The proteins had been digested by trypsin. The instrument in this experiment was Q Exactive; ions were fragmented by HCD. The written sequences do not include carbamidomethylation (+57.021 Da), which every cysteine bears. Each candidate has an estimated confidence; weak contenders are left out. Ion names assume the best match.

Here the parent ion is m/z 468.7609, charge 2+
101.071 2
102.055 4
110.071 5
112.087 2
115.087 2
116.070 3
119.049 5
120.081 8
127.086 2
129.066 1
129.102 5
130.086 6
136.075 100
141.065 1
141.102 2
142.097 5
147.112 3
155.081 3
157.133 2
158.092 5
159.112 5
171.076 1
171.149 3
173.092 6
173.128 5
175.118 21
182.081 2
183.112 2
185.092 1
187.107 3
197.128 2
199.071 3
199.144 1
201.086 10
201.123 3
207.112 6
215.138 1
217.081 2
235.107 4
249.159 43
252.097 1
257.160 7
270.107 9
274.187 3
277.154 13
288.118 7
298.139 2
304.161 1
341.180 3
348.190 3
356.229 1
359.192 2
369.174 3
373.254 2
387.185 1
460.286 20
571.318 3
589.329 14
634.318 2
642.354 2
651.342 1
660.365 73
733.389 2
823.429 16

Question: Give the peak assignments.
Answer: 175.12 [y1], 274.19 [y2], 373.25 [y3], 460.29 [y4], 589.33 [y5], 660.37 [y6], 823.43 [y7], 277.15 [b2], 348.19 [b3], 158.09 [y1-NH3], 257.16 [y2-NH3], 356.23 [y3-NH3], 571.32 [y5-H2O], 642.35 [y6-H2O], 249.16 [a2], 159.11 [internal SV-CO], 171.15 [internal VV-CO], 173.09 [internal AE-CO], 187.11 [internal SV], 199.07 [internal ES-H2O], 199.14 [internal VV], 201.09 [internal AE], 207.11 [internal YA-CO], 217.08 [internal ES], 235.11 [internal YA], 270.11 [internal AES-H2O], 288.12 [internal AES], 387.19 [internal AESV], 102.06 [E immonium], 112.09 [R-NH3 immonium], 136.08 [Y immonium]

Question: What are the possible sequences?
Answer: LYAESVVR (99%)

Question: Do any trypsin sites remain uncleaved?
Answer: None.